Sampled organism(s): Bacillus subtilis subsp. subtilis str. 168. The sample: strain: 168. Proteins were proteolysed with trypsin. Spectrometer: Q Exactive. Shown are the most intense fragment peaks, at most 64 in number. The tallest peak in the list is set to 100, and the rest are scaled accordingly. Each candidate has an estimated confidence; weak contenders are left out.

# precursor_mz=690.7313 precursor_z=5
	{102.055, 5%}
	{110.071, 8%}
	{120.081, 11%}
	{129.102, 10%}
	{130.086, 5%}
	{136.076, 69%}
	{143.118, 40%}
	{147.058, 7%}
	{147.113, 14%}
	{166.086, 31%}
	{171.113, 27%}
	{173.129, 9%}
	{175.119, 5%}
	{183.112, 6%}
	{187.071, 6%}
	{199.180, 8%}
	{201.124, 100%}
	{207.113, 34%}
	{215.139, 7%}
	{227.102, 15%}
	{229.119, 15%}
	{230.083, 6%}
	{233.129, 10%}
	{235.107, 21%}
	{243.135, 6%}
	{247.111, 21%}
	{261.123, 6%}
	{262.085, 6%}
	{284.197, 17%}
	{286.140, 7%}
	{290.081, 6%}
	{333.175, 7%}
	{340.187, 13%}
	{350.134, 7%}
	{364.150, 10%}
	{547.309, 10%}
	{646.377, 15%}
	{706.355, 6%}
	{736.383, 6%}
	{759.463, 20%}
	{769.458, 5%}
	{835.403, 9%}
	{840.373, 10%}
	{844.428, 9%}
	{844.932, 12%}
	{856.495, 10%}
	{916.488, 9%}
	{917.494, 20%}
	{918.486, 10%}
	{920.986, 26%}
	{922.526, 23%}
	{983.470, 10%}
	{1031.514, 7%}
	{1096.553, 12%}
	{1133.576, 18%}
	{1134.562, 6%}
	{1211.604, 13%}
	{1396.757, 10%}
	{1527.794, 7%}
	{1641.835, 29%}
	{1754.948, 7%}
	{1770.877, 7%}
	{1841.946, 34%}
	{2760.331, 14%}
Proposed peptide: AYELPELPYAYDALEPHIDKETMTIHHTK with an aluminium ion in place of three protons (+23.958 Da); the site is not settled
Est. probability: 40%
Other candidates: none close
What each peak is:
102.055 → Imm-E
110.071 → Imm-H
129.102 → y1-H2O
130.086 → y1-NH3
136.076 → Imm-Y
147.113 → y1
207.113 → a2
235.107 → b2
364.150 → b3
840.373 → b7
844.428 → y14^2
844.932 → y14^2+i